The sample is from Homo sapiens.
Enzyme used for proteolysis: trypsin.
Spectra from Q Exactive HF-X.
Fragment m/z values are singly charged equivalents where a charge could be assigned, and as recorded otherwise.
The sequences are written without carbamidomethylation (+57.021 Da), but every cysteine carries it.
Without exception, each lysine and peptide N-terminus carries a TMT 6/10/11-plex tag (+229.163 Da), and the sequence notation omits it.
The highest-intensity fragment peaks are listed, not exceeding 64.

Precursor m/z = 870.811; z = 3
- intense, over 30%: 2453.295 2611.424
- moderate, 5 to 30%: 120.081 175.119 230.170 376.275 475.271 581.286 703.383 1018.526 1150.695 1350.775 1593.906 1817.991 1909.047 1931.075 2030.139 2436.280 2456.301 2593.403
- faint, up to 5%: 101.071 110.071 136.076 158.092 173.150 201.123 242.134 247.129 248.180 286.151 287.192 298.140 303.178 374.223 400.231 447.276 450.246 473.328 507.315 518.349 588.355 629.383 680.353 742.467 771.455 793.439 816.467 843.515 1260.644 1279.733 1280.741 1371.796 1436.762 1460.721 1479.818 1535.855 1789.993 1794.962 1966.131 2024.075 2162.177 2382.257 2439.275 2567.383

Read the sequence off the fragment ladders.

Precursor m/z 870.811 at 3+ works out to 2609.411 Da neutral mass.

y series read C-terminus first; origin at water plus a proton (19.018):
y1 175.119: +156.101 = R
y2 303.178: +128.059 = Q
y3 450.246: +147.068 = F
y4 581.286: +131.040 = M
y5 680.353: +99.067 = V
y6 793.439: +113.086 = L/I
y7 1150.695: +357.256 = K(+229.16)
y8 1279.733: +129.038 = E
y9 1350.775: +71.042 = A
y10 1479.818: +129.043 = E
y 1794.962: +315.144 = a gap, left open
Remaining mass between the last y ion and MH+: 815.46 = a gap, left open

Start at 1.007 (a proton) and follow the b series from the N-terminus:
b1 287.192: +286.185 = G with the terminal +229.16
b2 374.223: +87.031 = S
b3 475.271: +101.048 = T
b4 588.355: +113.084 = L/I
b5 703.383: +115.028 = D
b6 816.467: +113.084 = L/I
b8 1018.526: +202.059 = possibly A + M, or D + S
b10 1260.644: +242.118 = possibly E + L/I, or N + Q
b12 1460.721: +200.077 = possibly A + E
b13 1817.991: +357.270 = K(+229.16)
b14 1931.075: +113.084 = L/I
b15 2030.139: +99.064 = V

Joining the ladders at b 1018.526 and y 1479.818: 113.08 = L/I

From these steps alone: GSTLDL[202.059]LEAEKLVMFQR. L stands for leucine or isoleucine, which have the same mass.

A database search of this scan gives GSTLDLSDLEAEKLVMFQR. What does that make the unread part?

- SD: calculated 202.059, observed 202.059
Total: 2609.414 Da calculated, 2609.411 Da from the precursor.

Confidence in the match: near certain
Fragment matches:
175.12,y1
303.18,y2
450.25,y3
581.29,y4
680.35,y5
793.44,y6
1150.70,y7
1279.73,y8
1350.78,y9
1479.82,y10
1794.96,y13
287.19,b1
374.22,b2
475.27,b3
588.36,b4
703.38,b5
816.47,b6
1018.53,b8
1260.64,b10
1460.72,b12
1817.99,b13
1931.08,b14
2030.14,b15
158.09,y1-NH3
286.15,y2-NH3
447.28,a3
1789.99,a13
101.07,immonium Q
120.08,immonium F
230.17,cleaved tag
1280.74,y8 13C